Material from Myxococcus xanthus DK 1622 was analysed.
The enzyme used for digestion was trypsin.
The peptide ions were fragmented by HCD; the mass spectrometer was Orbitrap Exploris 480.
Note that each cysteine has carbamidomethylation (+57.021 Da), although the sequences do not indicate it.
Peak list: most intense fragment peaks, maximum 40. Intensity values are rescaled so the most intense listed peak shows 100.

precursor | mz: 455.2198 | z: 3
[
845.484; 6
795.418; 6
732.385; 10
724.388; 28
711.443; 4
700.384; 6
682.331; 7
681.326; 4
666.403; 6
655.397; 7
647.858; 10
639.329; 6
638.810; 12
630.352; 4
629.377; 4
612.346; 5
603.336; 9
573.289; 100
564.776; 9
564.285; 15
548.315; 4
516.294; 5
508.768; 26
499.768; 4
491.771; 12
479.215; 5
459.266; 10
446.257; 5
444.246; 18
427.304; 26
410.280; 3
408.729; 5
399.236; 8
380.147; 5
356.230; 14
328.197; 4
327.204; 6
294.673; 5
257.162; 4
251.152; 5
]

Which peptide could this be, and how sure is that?
SMEEAVEWARR [0.99]

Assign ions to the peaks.
294.67 y4^2
408.73 y6^2
444.25 y7^2
508.77 y8^2
564.29 y9-H2O^2
564.78 y9-NH3^2
573.29 y9^2
638.81 y10^2